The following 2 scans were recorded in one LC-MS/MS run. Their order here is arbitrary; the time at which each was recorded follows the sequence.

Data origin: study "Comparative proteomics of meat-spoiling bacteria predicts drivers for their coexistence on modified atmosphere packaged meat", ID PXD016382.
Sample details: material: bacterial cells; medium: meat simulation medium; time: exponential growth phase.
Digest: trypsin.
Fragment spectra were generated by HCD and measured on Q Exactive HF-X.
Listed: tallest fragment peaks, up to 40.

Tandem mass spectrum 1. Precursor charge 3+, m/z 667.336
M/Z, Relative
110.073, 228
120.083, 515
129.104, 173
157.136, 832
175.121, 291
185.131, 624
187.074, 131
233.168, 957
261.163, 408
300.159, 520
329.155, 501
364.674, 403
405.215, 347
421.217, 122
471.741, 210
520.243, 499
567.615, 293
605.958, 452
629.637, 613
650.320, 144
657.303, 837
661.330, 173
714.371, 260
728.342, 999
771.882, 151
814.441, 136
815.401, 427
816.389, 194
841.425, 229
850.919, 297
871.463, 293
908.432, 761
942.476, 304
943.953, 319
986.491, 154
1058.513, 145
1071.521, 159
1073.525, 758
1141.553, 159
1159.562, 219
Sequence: LADASDKDLETIAHDTER, 99%
Fragment ions: imm H at 110.073; a2 at 157.136; y1 at 175.121; b2 at 185.131; int. AD at 187.074; b3 at 300.159; y5^2+ at 329.155; y6^2+ at 364.674; y3 at 405.215; y7^2+ at 421.217; y8^2+ at 471.741; y4 at 520.243; y15^3+ at 567.615; y16^3+ at 605.958; y17^3+ at 629.637; y11^2+ at 650.320; y5 at 657.303; parent-H2O^3+ at 661.330; y12^2+ at 714.371; y6 at 728.342; y13^2+ at 771.882; y14^2+ at 815.401; b8 at 816.389; y7 at 841.425; y15^2+ at 850.919; y16^2+ at 908.432; y8 at 942.476; y17^2+ at 943.953; b10 at 1058.513; y9 at 1071.521; b11-H2O at 1141.553; b11 at 1159.562
Elution time: 44.8 minutes

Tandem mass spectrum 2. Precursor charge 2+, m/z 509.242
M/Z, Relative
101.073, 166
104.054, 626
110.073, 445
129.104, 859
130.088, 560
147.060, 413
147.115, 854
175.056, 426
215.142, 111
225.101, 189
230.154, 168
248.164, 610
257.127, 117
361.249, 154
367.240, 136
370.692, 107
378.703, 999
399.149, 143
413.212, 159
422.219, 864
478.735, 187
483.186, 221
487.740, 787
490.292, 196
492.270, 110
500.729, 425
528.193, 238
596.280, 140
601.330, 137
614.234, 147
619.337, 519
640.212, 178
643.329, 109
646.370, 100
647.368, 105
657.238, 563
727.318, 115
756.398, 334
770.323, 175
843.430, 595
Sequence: (+43.01)-MSHEEITK, 90%
Fragment ions: imm M at 104.054; imm H at 110.073; y1-H2O at 129.104; y1-NH3 at 130.088; a1 at 147.060; y1 at 147.115; b1 at 175.056; int. IT at 215.142; int. SH at 225.101; y2-H2O at 230.154; y2 at 248.164; y3 at 361.249; y6^2+ at 378.703; b3 at 399.149; y7-H2O^2+ at 413.212; y7^2+ at 422.219; int. SHEE at 483.186; y4 at 490.292; parent-NH3^2+ at 500.729; b4 at 528.193; y5-H2O at 601.330; y5 at 619.337; b5 at 657.238; y6 at 756.398; b6 at 770.323; y7 at 843.430
Elution time: 30.2 minutes